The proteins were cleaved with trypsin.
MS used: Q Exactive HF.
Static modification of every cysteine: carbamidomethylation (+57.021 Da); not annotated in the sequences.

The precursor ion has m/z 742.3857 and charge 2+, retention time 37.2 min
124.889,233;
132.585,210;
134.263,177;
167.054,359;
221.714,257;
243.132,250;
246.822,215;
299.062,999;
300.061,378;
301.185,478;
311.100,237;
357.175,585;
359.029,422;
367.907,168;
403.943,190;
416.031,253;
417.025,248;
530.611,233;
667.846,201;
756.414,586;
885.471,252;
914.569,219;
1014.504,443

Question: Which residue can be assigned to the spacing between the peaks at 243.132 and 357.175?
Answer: A gap of 114.043 fits asparagine (N), residue mass 114.043.

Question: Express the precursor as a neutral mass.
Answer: Subtract 1.00728 from the m/z and multiply the result by 2: 1482.757 Da.

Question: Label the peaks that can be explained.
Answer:
y3 +PGK: 301.185
y7: 756.414
y8 +E: 885.471
y9 +E: 1014.504
b2 +IE: 243.132
b3 +N: 357.175

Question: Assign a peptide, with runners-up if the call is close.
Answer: IENIEEPKTEPGK (99%)

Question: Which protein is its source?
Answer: Acetoin reductase/2,3-butanediol dehydrogenase (BATR1942_00630, A0ABM5LTJ7), residues 14 to 26.

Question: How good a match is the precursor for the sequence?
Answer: Compared with the calculated m/z (742.3856), the error amounts to +0.2 ppm.

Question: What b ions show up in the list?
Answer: b2 and b3.

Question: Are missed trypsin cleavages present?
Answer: The chain stayed uncut after K8, which makes 1.